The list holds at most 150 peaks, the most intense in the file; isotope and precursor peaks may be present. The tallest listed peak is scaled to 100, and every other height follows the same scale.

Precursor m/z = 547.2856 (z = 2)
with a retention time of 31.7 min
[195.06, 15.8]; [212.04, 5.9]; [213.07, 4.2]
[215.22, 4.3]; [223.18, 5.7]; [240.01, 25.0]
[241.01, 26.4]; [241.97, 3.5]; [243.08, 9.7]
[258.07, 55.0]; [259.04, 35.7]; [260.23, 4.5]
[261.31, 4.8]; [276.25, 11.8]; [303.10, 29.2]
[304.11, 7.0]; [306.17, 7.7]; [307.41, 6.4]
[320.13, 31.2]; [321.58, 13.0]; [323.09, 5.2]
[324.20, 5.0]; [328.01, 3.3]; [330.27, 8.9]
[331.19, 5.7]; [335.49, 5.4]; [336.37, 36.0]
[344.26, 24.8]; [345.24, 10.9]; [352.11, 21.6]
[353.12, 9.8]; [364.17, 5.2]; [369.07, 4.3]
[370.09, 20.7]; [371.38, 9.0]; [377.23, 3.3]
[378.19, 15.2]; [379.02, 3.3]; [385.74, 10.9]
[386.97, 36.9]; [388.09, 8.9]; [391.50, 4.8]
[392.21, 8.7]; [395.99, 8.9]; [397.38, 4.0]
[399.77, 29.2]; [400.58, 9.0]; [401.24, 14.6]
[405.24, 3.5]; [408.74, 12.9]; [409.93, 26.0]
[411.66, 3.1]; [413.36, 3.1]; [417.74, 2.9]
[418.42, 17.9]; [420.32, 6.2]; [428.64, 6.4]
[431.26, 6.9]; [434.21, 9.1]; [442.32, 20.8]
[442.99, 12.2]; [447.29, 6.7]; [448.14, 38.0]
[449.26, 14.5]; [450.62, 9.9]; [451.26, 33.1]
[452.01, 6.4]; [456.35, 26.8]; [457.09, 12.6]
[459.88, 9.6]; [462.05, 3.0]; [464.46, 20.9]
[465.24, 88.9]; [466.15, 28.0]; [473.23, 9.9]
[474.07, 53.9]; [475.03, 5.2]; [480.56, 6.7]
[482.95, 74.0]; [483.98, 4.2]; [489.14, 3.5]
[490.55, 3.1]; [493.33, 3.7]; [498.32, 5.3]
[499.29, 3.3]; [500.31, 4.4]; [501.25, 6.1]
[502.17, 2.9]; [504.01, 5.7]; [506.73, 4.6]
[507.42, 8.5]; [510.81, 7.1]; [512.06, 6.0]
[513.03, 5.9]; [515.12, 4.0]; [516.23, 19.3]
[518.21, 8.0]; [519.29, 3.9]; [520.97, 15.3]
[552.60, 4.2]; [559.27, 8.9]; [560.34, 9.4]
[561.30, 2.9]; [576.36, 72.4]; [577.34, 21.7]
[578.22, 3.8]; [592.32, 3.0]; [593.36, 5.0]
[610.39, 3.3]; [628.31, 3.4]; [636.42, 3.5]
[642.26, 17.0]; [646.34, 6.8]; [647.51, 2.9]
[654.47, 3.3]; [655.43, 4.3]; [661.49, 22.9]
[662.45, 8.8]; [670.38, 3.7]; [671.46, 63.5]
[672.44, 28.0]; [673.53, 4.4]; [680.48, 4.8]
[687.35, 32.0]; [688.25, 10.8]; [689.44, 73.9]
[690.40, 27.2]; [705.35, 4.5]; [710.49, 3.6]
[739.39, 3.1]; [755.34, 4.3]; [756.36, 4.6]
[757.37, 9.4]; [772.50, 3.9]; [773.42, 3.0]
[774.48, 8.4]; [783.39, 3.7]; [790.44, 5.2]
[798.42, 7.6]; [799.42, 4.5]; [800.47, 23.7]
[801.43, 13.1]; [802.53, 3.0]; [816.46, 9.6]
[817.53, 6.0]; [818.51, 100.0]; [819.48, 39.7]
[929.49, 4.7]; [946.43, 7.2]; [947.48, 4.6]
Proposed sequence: YRQKIEQE
Reliability: 99%
Also possible: none found
Monoisotopic mass: 1092.5564 Da; Precursor mass error: +0.3 ppm; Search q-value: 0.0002; Neutral mass: 1092.557 Da; Order not shown by the fragments: Y1-R2, Q7-E8
Peak labels: 818.51: b6 | 689.44: b5 | 576.36: b4 | 671.46: b5-H2O | 819.48: b6 isotope | 448.14: b3 | 320.13: b2 | 303.10: b2-NH3 | 690.40: b5 isotope | 800.47: b6-H2O | 577.34: b4 isotope | 449.26: b3 isotope | 276.25: y2 | 757.37: y6-NH3 | 774.48: y6 | 431.26: b3-NH3 | 646.34: y5 | 420.32: a3 | 501.25: y4-NH3 | 929.49: b7-NH3 | 405.24: y3 | 628.31: y5-H2O | 647.51: y5 isotope

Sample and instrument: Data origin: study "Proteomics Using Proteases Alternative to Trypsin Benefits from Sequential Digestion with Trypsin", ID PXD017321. The sample comes from Schizosaccharomyces pombe OY26. Sample conditions: strain: oy26; material: whole cell lysate; extract: in-gel digest with GluC. Enzyme used for proteolysis: Glu-C. Instrument and fragmentation method: LTQ Orbitrap Elite, CID. Fragments were measured at unit resolution, so match them within 0.5 m/z.